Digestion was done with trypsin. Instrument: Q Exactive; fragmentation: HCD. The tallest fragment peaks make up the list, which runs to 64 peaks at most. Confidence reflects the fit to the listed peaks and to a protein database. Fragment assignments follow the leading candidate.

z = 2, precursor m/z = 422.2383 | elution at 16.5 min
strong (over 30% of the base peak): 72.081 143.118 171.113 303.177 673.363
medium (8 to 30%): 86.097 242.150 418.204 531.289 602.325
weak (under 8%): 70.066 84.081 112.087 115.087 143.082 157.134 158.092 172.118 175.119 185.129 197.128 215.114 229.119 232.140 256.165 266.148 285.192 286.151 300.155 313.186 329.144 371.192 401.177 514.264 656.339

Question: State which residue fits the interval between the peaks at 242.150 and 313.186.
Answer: With a residue mass of 71.037, alanine (A) matches the gap of 71.036.

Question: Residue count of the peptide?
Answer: The peptide has 9 residues.

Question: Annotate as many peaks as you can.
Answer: 175.119 is y1, 232.140 is y2, 303.177 is y3, 418.204 is y4, 531.289 is y5, 266.148 is y5 2+, 602.325 is y6, 673.363 is y7, 171.113 is b2, 242.150 is b3, 313.186 is b4, 158.092 is y1-NH3, 215.114 is y2-NH3, 286.151 is y3-NH3, 401.177 is y4-NH3, 514.264 is y5-NH3, 656.339 is y7-NH3, 143.118 is a2, 285.192 is a4, 115.087 is internal AA-CO, 143.082 is internal AA, 157.134 is internal AI-CO, 185.129 is internal AI, 229.119 is internal ID, 256.165 is internal AAI, 300.155 is internal AID, 371.192 is internal AAID, 72.081 is imm. V, 86.097 is imm. L/I, 112.087 is imm. R-NH3

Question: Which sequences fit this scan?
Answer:
#1 AVAAIDAGR	99%

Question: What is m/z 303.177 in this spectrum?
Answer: That's y3 at m/z 303.177, in other words the last 3 residues (AGR), charge 1+.